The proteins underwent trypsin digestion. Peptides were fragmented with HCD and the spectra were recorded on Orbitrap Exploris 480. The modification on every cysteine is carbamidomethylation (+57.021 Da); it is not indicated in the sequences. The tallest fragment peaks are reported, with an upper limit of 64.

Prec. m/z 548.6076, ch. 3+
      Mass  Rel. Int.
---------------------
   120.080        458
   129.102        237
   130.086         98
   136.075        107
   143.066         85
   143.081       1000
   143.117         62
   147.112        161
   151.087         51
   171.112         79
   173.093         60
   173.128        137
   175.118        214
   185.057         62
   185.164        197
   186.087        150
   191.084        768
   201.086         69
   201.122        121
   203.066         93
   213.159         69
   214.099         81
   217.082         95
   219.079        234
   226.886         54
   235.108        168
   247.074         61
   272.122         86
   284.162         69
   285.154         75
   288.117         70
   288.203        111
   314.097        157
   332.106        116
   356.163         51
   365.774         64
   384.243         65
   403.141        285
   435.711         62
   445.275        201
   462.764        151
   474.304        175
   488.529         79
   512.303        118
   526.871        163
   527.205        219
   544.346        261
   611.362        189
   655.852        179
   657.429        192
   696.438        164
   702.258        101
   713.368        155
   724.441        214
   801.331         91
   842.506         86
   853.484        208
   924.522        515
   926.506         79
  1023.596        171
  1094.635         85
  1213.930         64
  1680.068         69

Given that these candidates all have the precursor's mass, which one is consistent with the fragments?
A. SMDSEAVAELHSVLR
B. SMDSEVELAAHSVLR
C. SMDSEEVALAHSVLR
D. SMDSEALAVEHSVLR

The answer is A, SMDSEAVAELHSVLR. The matched b and y ions number 14 for A, 8 for B, 8 for C and 10 for D.

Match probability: 0.99
Interpreted peaks: y1 = 175.118, a2 = 191.084, b2 = 219.079, int. SEA = 288.117, y2 = 288.203, int. DSE-H2O = 314.097, int. DSE = 332.106, y8++ = 462.764, y4 = 474.304, y9++ = 512.303, y5 = 611.362, y12++ = 655.852, y13++ = 713.368, y6 = 724.441, y7 = 853.484, y8 = 924.522, y9 = 1023.596, y10 = 1094.635